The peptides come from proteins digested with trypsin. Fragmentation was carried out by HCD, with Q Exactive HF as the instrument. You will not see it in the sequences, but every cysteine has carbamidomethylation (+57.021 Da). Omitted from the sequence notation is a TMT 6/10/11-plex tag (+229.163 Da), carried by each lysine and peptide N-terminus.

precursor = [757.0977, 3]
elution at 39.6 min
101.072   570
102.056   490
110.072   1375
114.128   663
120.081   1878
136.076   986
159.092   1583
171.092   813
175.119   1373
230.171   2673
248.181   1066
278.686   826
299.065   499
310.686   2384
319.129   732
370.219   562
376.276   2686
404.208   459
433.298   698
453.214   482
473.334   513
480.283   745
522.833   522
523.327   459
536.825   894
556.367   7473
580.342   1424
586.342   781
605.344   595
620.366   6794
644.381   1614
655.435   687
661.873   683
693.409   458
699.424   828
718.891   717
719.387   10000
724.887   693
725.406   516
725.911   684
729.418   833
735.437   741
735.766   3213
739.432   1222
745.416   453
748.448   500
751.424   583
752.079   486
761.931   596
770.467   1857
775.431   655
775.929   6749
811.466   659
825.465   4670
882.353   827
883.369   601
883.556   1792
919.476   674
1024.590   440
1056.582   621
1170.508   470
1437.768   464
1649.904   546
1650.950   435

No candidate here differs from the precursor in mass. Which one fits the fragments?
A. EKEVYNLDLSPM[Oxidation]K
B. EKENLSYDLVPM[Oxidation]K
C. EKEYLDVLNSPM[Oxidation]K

Answer: B
Matched fragment ions of the b and y series: 6 for A, 11 for B and 5 for C.

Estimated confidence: 99%
Matched peaks:
376.276,y1+
620.366,y3+
310.686,y3++
480.283,b4++
536.825,b5++
580.342,b6++
661.873,b7++
1437.768,b8+
719.387,b8++
775.929,b9++
825.465,b10++
556.367,y3-CH4SO+
278.686,y3-CH4SO++
655.435,y4-CH4SO+
735.766,precursor-CH4SO+++
751.424,precursor-NH3+++
102.056,Imm-E
136.076,Imm-Y
230.171,cleaved tag